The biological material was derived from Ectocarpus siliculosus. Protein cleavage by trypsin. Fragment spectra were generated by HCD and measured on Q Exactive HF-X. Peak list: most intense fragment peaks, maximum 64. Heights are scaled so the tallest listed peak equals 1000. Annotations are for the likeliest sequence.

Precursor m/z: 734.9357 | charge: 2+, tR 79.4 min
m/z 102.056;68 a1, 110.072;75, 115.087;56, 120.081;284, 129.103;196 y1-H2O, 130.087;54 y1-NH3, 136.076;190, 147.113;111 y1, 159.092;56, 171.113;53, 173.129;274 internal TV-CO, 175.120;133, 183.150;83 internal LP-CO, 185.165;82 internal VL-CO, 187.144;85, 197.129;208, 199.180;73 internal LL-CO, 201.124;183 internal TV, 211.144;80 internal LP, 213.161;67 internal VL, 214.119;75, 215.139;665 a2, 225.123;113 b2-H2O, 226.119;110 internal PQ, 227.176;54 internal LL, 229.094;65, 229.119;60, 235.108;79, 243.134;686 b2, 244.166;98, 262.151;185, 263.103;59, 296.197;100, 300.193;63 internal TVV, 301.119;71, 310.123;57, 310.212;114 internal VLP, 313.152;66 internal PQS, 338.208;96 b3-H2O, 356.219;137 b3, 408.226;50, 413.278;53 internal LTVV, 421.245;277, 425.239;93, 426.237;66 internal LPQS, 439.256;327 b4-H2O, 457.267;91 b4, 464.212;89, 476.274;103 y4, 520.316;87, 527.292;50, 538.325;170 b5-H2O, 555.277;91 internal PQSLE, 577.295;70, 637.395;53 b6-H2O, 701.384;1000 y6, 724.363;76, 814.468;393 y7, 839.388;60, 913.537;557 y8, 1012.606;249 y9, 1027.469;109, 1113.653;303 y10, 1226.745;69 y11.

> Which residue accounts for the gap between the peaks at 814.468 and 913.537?
Here the gap is 99.069, a match for valine (V) with its residue mass of 99.068.

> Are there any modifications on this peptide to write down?
Modifications to report: none.

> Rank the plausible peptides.
ELLTVVLPQSLEK
Confidence: very high, 99%

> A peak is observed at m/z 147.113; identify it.
Ion y1 is the peak at m/z 147.113: the last residue (K), charge 1+.

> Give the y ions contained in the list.
y1, y4, y6, y7, y8, y9, y10 and y11.

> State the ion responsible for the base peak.
Assignment for m/z 701.384: y6, i.e. the last 6 residues (PQSLEK), charge 1+.

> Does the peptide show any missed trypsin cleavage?
Missed sites: 0.